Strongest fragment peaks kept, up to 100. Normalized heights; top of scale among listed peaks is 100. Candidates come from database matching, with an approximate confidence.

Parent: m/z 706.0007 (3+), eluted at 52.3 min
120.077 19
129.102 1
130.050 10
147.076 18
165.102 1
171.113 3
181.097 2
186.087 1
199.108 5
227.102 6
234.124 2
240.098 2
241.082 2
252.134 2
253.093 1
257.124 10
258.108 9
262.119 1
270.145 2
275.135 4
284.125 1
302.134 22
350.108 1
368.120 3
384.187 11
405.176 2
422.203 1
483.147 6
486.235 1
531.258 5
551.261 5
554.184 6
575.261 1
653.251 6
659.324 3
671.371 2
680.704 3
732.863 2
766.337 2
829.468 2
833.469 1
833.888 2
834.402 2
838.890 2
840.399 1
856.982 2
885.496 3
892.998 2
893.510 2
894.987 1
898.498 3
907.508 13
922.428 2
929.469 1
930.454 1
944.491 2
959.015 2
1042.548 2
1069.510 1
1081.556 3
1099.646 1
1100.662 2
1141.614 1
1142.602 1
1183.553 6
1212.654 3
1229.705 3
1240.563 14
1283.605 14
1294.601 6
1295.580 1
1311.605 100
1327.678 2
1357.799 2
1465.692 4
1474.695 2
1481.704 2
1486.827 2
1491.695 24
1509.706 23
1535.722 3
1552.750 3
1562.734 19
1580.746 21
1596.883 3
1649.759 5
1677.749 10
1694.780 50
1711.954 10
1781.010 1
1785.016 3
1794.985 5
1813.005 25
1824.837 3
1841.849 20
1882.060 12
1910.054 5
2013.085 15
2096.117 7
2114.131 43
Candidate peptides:
- DDHDAVLRFNGAPTANFQQ: very strong
Chemical formula: C91H134N28O31 | Calculated mass: 2114.9770 Da | Error: +1.6 ppm | Share of listed intensity explained: 60% | Backbone bonds with an ion: 15 of 18 | Protein match: Beta-galactoside alpha-2,6-sialyltransferase 1 (ST6GAL1, P15907) | Taxon: Homo sapiens | Observed mass: 2114.980 Da | Stretches of unproven order: D1-H3, P13-T14
Matched peaks: {"147.076": "y1", "275.135": "y2", "422.203": "y3", "368.120": "b3", "483.147": "b4", "554.184": "b5", "653.251": "b6", "766.337": "b7", "922.428": "b8", "1069.510": "b9", "1183.553": "b10", "1240.563": "b11", "1311.605": "b12", "1509.706": "b14", "1580.746": "b15", "1694.780": "b16", "1841.849": "b17", "130.050": "y1-NH3", "257.124": "y2-H2O", "258.108": "y2-NH3", "405.176": "y3-NH3", "350.108": "b3-H2O", "1491.695": "b14-H2O", "1562.734": "b15-H2O", "1677.749": "b16-NH3", "838.890": "b16-H2O(2+)", "1824.837": "b17-NH3", "1283.605": "a12", "1481.704": "a14", "1552.750": "a15", "171.113": "internal AV", "181.097": "internal PT-H2O", "186.087": "internal AN", "199.108": "internal PT", "234.124": "internal FN-CO", "252.134": "internal APT-H2O", "253.093": "internal DH", "262.119": "internal FN", "270.145": "internal APT", "384.187": "internal PTAN", "531.258": "internal PTANF"}

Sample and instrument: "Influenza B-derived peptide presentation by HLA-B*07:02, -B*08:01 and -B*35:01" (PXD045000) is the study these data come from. The sample under study is from Homo sapiens. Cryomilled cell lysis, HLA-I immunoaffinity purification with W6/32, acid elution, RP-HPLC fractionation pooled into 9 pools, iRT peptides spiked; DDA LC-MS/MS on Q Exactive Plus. These peptides were analyzed without prior protease digestion.